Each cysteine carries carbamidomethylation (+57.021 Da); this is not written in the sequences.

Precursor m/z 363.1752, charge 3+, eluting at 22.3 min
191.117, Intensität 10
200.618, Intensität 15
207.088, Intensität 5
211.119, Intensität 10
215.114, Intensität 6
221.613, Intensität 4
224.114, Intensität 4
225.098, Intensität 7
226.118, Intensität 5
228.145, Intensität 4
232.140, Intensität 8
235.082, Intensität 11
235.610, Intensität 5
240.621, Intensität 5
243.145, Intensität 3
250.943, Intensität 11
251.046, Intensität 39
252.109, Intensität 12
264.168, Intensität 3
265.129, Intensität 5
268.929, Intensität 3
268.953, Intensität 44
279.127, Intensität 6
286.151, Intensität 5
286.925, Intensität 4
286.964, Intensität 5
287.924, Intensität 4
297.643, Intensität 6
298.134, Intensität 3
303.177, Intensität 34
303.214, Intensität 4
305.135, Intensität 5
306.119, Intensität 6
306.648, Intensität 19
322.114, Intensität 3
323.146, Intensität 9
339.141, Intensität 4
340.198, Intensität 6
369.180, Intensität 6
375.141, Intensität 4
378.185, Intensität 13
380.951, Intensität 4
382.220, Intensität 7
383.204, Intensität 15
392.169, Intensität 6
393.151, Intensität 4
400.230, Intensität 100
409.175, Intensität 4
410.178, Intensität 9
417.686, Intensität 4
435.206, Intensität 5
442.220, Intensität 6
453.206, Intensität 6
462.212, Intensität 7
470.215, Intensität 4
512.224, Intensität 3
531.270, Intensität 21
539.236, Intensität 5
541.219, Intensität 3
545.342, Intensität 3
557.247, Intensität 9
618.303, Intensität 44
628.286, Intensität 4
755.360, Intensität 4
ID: FANHSMPAGR
Estimated probability: 0.99
PTMs: none; Calculated monoisotopic mass: 1086.5029 Da; Intensity explained: 61%; Cleavages seen: 7 of 9; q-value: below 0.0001; Protein: Serine-threonine rich protein (CTHT_0037230, G0S7W5); Species: Chaetomium thermophilum; Precursor neutral mass: 1086.504 Da
Annotation: 232.14 (y2), 303.18 (y3), 400.23 (y4), 200.62 (y4^2), 531.27 (y5), 618.30 (y6), 755.36 (y7), 378.19 (y7^2), 435.21 (y8^2), 470.22 (b4), 235.61 (b4^2), 557.25 (b5), 279.13 (b5^2), 215.11 (y2-NH3), 286.15 (y3-NH3), 382.22 (y4-H2O), 383.20 (y4-NH3), 369.18 (y7-H2O^2), 462.21 (y9-NH3^2), 539.24 (b5-H2O), 191.12 (a2), 442.22 (a4), 207.09 (internal HS-H2O), 224.11 (internal NH-CO), 225.10 (internal HS), 226.12 (internal PAG), 252.11 (internal NH), 323.15 (internal ANH), 339.14 (internal NHS), 410.18 (internal ANHS)

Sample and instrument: The sample analysed here came from Thermochaetoides thermophila. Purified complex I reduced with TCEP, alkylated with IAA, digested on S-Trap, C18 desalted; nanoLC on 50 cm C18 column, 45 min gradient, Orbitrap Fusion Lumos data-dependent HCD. The peptides result from digestion with trypsin. Which instrument and fragmentation? Orbitrap Fusion Lumos and HCD.